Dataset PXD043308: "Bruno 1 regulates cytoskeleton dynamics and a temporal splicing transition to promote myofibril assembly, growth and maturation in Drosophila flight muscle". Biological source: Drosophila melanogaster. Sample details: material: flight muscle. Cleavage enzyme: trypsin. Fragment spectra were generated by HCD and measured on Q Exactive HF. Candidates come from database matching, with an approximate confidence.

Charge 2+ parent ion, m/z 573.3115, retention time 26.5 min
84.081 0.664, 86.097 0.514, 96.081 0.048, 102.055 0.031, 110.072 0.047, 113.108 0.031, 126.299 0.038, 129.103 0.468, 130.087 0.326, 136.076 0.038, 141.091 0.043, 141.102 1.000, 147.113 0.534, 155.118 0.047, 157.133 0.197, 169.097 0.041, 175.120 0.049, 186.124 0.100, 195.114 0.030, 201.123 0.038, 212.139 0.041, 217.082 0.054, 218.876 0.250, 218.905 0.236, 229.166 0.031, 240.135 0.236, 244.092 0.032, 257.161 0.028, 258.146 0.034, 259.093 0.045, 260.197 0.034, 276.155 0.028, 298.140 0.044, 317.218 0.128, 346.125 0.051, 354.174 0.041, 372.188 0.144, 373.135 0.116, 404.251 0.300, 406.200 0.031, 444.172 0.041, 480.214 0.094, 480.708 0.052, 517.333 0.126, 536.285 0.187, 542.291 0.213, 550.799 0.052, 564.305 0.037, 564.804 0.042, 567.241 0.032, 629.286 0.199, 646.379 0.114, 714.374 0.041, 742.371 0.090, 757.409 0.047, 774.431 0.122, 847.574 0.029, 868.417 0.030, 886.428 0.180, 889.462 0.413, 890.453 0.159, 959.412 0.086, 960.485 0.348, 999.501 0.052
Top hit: K(cam)ADQEISGLK 0.70; else (cam)-KADQEISGLK 0.20
Observed mass: 1144.608 Da
Identified fragments for the leading candidate: 84.08 is K-NH3 immonium; 86.10 is L/I immonium; 102.06 is E immonium; 129.10 is y1-H2O; 130.09 is y1-NH3; 147.11 is y1; 201.12 is int IS; 229.17 is a2; 240.14 is b2-NH3; 244.09 is int DQ; 257.16 is b2; 258.15 is int ISG; 260.20 is y2; 317.22 is y3; 354.17 is b3-H2O; 372.19 is b3; 373.14 is int DQE; 404.25 is y4; 406.20 is b7-H2O^2+; 444.17 is int ADQE; 517.33 is y5; 564.31 is parent-H2O^2+; 564.80 is parent-NH3^2+; 629.29 is b5; 646.38 is y6; 714.37 is a6; 742.37 is b6; 757.41 is y7-NH3; 774.43 is y7; 868.42 is b8-H2O; 886.43 is b8; 889.46 is y8; 999.50 is b9